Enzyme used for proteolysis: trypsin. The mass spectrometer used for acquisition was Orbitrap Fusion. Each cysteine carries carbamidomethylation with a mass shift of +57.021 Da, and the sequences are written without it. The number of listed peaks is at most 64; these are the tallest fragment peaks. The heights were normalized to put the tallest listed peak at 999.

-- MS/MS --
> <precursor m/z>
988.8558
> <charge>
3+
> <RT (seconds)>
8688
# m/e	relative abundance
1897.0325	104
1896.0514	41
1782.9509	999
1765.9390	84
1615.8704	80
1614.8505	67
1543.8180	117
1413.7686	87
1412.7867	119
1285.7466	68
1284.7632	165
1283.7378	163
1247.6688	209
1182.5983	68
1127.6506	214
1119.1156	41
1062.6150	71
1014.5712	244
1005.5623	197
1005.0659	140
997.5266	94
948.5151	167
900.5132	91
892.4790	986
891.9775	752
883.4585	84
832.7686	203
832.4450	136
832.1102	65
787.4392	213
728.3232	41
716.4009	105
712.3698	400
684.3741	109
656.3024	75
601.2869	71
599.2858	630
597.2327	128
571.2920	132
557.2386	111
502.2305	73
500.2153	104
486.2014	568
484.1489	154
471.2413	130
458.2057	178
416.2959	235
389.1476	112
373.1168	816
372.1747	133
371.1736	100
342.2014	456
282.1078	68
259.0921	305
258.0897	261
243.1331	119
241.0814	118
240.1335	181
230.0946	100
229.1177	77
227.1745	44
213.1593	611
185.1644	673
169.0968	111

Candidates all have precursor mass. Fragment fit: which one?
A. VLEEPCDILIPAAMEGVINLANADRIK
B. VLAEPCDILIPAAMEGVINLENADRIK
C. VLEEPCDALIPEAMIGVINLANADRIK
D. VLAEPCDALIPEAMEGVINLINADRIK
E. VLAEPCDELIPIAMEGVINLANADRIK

A, VLEEPCDILIPAAMEGVINLANADRIK. Matched b and y fragment ions: 22 for A, 3 for B, 13 for C, 3 for D and 11 for E.

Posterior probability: 99%
Fragment matches: 416.2959 (y3+) | 716.4009 (y6+) | 787.4392 (y7+) | 900.5132 (y8+) | 1014.5712 (y9+) | 1127.6506 (y10+) | 1283.7378 (y12+) | 1412.7867 (y13+) | 1543.8180 (y14+) | 1614.8505 (y15+) | 1782.9509 (y17+) | 891.9775 (y17++) | 1896.0514 (y18+) | 948.5151 (y18++) | 1005.0659 (y19++) | 1119.1156 (y21++) | 1247.6688 (y23++) | 213.1593 (b2+) | 342.2014 (b3+) | 471.2413 (b4+) | 728.3232 (b6+) | 1182.5983 (b10+) | 997.5266 (y9-NH3+) | 1765.9390 (y17-NH3+) | 883.4585 (y17-NH3++) | 185.1644 (a2+) | 169.0968 (internal PA) | 227.1745 (internal IL) | 229.1177 (internal DI) | 230.0946 (internal PC-CO) | 240.1335 (internal PAA) | 241.0814 (internal EE-H2O) | 243.1331 (internal LE) | 258.0897 (internal PC) | 259.0921 (internal EE) | 371.1736 (internal PAAM) | 372.1747 (internal LEE) | 373.1168 (internal PCD) | 389.1476 (internal CDI) | 486.2014 (internal PCDI) | 500.2153 (internal PAAME) | 502.2305 (internal CDIL) | 557.2386 (internal PAAMEG) | 599.2858 (internal PCDIL) | 712.3698 (internal PCDILI) | 892.4790 (y17++ isotope) | 1005.5623 (y19++ isotope)